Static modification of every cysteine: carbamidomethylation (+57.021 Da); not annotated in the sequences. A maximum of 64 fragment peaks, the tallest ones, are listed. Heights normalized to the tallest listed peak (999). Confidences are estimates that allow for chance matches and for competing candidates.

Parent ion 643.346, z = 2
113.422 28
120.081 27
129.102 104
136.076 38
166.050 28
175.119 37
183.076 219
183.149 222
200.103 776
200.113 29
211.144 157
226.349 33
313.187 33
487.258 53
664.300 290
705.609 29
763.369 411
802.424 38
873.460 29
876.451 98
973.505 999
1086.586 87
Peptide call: AQIPIVGSNGSSR - confident
Chemical formula: C53H92N18O19
Theoretical neutral mass: 1284.6786 Da
Share of listed intensity explained: 90%
Bond coverage: 6 of 12
From protein: Sodium- and chloride-dependent glycine transporter 1 (Slc6a9, P28571)
Location: 674-686
Protein's organism: Mus musculus
Observed mass: 1284.677 Da
Order taken from the database: A1-Q2, G7-S12
Ion assignments:
113.422 28 ?
120.081 27 ?
129.102 104 ?
136.076 38 ?
166.050 28 ?
175.119 37 y(1)
183.076 219 b(2)-NH3
183.149 222 int IP-CO
200.103 776 b(2)
200.113 29 ?
211.144 157 int IP
226.349 33 ?
313.187 33 b(3)
487.258 53 y(10)++
664.300 290 y(7)
705.609 29 ?
763.369 411 y(8)
802.424 38 ?
873.460 29 ?
876.451 98 y(9)
973.505 999 y(10)
1086.586 87 y(11)

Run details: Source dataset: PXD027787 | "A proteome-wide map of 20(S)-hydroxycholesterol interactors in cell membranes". The sample comes from Mus musculus. Sample details: strain: NIH3T3; material: cell lysate; extract: biotinylated 20(S)-hydroxycholesterol probe pulldown. The protease used was trypsin. Peptide fragmentation: HCD.